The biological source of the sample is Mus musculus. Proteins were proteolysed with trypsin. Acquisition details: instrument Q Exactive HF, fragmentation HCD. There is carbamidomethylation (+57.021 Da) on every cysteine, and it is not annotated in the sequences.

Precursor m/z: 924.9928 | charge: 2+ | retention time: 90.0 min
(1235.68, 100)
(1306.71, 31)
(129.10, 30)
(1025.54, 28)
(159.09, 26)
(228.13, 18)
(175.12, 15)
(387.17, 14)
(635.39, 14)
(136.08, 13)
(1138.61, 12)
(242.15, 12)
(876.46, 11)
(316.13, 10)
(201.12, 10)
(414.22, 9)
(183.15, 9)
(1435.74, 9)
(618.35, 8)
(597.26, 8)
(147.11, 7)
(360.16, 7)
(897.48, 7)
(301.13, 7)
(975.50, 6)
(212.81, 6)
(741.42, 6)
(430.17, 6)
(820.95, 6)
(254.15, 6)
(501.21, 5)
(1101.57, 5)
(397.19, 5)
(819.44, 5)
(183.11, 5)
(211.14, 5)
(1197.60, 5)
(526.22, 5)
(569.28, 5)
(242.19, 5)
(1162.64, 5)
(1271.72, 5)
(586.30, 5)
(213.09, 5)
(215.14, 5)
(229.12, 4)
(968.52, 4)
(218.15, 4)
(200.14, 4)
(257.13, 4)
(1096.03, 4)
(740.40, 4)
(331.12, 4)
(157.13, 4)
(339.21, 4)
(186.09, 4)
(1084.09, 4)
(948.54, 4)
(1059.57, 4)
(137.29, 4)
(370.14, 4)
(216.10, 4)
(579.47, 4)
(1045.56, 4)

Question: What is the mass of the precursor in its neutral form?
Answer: Subtract 1.00728 from the m/z and multiply the result by 2: 1847.971 Da.

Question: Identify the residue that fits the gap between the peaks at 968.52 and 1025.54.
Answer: The gap amounts to 57.02; the matching residue is glycine (G) at residue mass 57.02.

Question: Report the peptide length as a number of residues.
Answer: Number of residues: 16.

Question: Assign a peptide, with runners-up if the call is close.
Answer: LNWEAPLGAFDSFLLR
Conf.: probable, 90%

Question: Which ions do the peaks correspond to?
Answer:
159.09	immonium W
175.12	y1
183.15	int. PL-CO
200.14	a2
211.14	int. PL
228.13	b2
242.15	int. LGA
301.13	int. NW
316.13	int. WE
387.17	int. WEA
397.19	b3-NH3
414.22	b3
430.17	int. NWE
501.21	int. NWEA
526.22	b4-NH3
597.26	b5-NH3
618.35	y11++
635.39	y5
897.48	y7
968.52	y8
1025.54	y9
1138.61	y10
1235.68	y11
1306.71	y12
1435.74	y13